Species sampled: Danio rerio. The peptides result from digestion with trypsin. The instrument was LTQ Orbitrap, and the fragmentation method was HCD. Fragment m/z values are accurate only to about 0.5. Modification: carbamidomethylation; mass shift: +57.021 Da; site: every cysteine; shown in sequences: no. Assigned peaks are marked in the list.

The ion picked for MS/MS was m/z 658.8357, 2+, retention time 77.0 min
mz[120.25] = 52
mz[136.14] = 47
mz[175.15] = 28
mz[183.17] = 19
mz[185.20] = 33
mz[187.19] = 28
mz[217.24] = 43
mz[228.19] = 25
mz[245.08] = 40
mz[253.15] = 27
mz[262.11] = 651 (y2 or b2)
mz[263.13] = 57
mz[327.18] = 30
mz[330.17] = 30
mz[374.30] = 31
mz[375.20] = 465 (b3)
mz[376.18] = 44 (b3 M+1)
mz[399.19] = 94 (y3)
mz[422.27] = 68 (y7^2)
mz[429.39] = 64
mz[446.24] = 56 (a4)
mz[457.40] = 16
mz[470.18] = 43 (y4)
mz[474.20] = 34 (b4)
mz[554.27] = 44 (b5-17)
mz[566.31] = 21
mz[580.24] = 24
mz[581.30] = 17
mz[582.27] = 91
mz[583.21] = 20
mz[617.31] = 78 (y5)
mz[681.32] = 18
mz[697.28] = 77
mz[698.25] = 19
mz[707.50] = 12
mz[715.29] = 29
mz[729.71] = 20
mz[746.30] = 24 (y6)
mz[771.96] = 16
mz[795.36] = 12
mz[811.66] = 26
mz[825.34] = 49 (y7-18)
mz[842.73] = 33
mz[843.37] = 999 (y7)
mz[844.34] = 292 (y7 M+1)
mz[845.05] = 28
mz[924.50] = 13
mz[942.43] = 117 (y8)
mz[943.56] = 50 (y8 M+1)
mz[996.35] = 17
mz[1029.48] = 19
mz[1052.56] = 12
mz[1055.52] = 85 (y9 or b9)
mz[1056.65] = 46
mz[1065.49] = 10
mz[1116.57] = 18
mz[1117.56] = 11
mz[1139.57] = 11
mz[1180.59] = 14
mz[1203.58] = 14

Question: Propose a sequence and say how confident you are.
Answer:
* FNLVPEFAHDK (0.99)

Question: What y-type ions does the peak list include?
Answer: y3, y4, y5, y6, y7 and y8.